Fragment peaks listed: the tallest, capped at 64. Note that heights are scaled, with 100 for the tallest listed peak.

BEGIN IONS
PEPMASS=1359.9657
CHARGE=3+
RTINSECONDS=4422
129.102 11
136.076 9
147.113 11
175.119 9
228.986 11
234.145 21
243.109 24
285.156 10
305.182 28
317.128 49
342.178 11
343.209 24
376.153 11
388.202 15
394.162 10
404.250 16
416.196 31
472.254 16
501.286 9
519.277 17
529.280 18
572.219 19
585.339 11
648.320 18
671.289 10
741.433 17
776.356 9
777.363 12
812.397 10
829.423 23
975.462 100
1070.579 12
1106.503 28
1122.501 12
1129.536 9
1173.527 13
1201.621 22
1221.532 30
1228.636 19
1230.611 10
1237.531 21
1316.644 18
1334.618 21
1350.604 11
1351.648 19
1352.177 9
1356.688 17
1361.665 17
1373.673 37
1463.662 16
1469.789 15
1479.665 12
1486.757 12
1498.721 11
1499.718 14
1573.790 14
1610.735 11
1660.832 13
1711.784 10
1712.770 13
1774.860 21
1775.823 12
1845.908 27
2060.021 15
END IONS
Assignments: 147.113 [y1 +K], 234.145 [y2 +S], 305.182 [y3 +A], 404.250 [y4 +V], 519.277 [y5 +D], 648.320 [y6 +E], 777.363 [y7 +E], 975.462 [y9 +PT], 1106.503 [y10 +M], 1221.532 [y11 +D], 1334.618 [y12 +I], 1463.662 [y13 +E], 1610.735 [y14 +F], 1711.784 [y15 +T], 317.128 [b3 +MGQ], 416.196 [b4 +V], 529.280 [b5 +I], 829.423 [b8 +SNV], 1228.636 [b12], 1356.688 [b13 +Q], 1469.789 [b14 +I], 129.102 [y1-H2O], 812.397 [b8-NH3], 388.202 [a4], 501.286 [a5], 285.156 [int. GQV], 376.153 [int. IM(ox)D], 394.162 [int. ETY], 572.219 [int. PTEED], 671.289 [int. PTEEDV], 136.076 [Imm-Y]
Putative peptide: MGQVISNVGDKVQIM(ox)DLETYETFEIDMPTEEDVASK (almost certain)
Modifications: oxidation on M15
Error: -1.0 ppm
Explained intensity: 55%
Backbone bonds with an ion: 21 of 35
Neutral mass: 4076.875 Da

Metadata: The sample: organism: Metallosphaera javensis and Candidatus Micrarchaeota ARM-1; material: whole cells; treatment: co-culture with symbiont ARM-1. The proteins were cleaved with trypsin. Measured on Orbitrap Exploris 480 (HCD).